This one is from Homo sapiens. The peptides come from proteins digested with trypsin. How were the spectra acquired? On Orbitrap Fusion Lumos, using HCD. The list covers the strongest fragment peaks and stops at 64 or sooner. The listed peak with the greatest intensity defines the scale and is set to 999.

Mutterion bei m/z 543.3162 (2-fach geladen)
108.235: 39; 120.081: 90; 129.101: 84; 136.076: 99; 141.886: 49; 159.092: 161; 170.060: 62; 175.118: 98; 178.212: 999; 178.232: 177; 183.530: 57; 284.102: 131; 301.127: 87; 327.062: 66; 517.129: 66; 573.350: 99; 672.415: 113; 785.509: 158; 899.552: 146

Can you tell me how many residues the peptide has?
Length: 8 residues.

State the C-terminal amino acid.
Arginine, symbol R.

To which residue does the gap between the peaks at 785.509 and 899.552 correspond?
The gap is 114.043, which matches asparagine (N), residue mass 114.043.

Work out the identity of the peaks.
175.12 y(1) | 573.35 y(4) | 672.42 y(5) | 785.51 y(6) | 899.55 y(7) | 301.13 b(2) | 284.10 b(2)-NH3 | 159.09 imm(W)

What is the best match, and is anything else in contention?
WNLVVWLR
Probability correct: 99%

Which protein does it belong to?
2-oxoglutarate and iron-dependent oxygenase domain-containing protein 2 (OGFOD2, Q6N063), residues 301 to 308.

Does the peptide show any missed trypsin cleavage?
Missed cleavages: none.

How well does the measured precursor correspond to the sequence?
Theoretical m/z 543.3164; mass error -0.3 ppm.